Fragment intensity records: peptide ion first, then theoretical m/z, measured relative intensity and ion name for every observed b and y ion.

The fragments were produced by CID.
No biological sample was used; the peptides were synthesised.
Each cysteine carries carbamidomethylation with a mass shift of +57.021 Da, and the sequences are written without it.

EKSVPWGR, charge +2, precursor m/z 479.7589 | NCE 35
175.12	4 y1
222.63	7 b4++
232.14	3 y2
258.14	8 b2
345.18	3 b3
415.24	15 y7++
418.22	2 y3
444.25	10 b4
515.27	100 y4
614.34	9 y5
701.37	49 y6
784.40	4 b7

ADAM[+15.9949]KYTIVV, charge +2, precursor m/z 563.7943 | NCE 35
217.15	11 y2
258.11	1 b3
330.24	2 y3
405.14	3 b4
431.29	2 y4
455.72	21 b8++
470.76	6 y8++
505.25	100 b9++
528.28	1 y9++
533.24	5 b5
696.30	2 b6
722.44	2 y6
797.35	6 b7
869.48	2 y7
910.43	37 b8
1009.50	7 b9

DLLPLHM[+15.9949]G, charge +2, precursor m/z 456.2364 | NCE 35
229.12	36 b2
285.64	3 y5++
342.20	61 b3
360.13	1 y3
570.27	100 y5
683.35	21 y6

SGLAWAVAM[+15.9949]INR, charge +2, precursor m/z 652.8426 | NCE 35
258.14	14 b3
289.16	22 y2
329.18	18 b4
360.20	1 y6++
395.72	1 y7++
402.25	19 y3
488.76	15 y8++
515.26	42 b5
524.27	23 y9++
549.28	52 y4
580.82	15 y10++
586.30	48 b6
609.33	16 y11++
620.32	100 y5
685.37	41 b7
719.39	72 y6
756.40	34 b8
790.42	91 y7
903.44	19 b9
976.50	47 y8
1016.52	30 b10
1047.54	10 y9
1130.57	15 b11

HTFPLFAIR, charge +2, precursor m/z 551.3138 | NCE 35
175.12	6 y1
239.11	48 b2
288.20	2 y2
359.24	5 y3
386.18	14 b3
464.26	2 b8++
483.24	3 b4
506.31	5 y4
596.32	2 b5
619.39	1 y5
716.45	80 y6
743.39	2 b6
814.42	2 b7
863.51	100 y7
927.51	4 b8
964.56	36 y8

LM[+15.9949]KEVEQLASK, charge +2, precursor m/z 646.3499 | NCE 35
234.14	14 y2
261.13	14 b2
305.18	14 y3
389.22	7 b3
418.27	14 y4
516.29	76 y9++
518.26	21 b4
529.78	10 b9++
546.32	24 y5
589.81	24 y10++
617.33	14 b5
675.37	38 y6
746.38	14 b6
774.44	62 y7
874.43	7 b7
903.48	79 y8
987.52	10 b8
1031.57	100 y9
1058.56	17 b9
1145.59	7 b10